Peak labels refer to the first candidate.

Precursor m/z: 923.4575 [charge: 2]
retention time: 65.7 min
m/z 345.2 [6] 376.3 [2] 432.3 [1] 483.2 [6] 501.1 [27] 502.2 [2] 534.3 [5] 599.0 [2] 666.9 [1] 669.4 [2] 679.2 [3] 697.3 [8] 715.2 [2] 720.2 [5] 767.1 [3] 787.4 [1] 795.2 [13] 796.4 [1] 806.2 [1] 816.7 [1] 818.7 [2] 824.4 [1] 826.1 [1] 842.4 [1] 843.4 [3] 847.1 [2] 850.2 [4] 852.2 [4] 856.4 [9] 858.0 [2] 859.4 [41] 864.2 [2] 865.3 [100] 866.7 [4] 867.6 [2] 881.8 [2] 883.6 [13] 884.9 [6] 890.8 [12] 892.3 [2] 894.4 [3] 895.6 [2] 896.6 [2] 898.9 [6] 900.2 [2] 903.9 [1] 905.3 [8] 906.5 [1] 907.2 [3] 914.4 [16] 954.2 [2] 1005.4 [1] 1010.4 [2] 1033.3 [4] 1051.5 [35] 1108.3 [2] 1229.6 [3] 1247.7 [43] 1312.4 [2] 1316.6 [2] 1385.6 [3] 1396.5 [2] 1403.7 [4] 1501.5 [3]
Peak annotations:
- 345.2: b1
- 376.3: y1
- 501.1: b3-H3PO4
- 502.2: b3-H3PO4 M+1
- 534.3: y3
- 679.2: b4-NH3
- 697.3: b5-H3PO4
- 795.2: b5
- 892.3: b6
- 914.4: parent-H2O^2
- 1051.5: y8
- 1108.3: b8-H2O
- 1229.6: y10-H2O
- 1247.7: y10
- 1312.4: b10
- 1316.6: y11-H3PO4
- 1403.7: y12-H3PO4
- 1501.5: y12
Best hit: [+229.1629]-DSS[+79.9663]PVPSFGEGTK[+229.1629] - 0.98
PTMs: a TMT 6/10/11-plex tag on the N-terminus, phosphorylation on S3 and a TMT 6/10/11-plex tag on K13
Elemental formula: C72[13C]8H127N16[15N]2O29P
Theoretical neutral mass: 1844.8963 Da
Mass error: +2.2 ppm
Intensity explained: 39%
From protein: Family with sequence similarity 98, member C (Fam98c, E9PYD1)
Protein's organism: Mus musculus
Residues whose order the peaks leave open: S2-S3, P4-V5, S7-E10, G11-T12

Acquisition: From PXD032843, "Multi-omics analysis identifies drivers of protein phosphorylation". organism=Mus musculus. Sample conditions: strain: Collaborative Cross strains (mixed in multiplex); material: liver; treatment: fasted 6 hours; extract: Fe-NTA phosphopeptide enrichment; multiplexed samples: male and female mice of 58 Collaborative Cross strains plus pooled reference. Digestion protease: trypsin. Peptides were fragmented with CID. Low-resolution MS/MS; allow 0.5 m/z on fragment masses.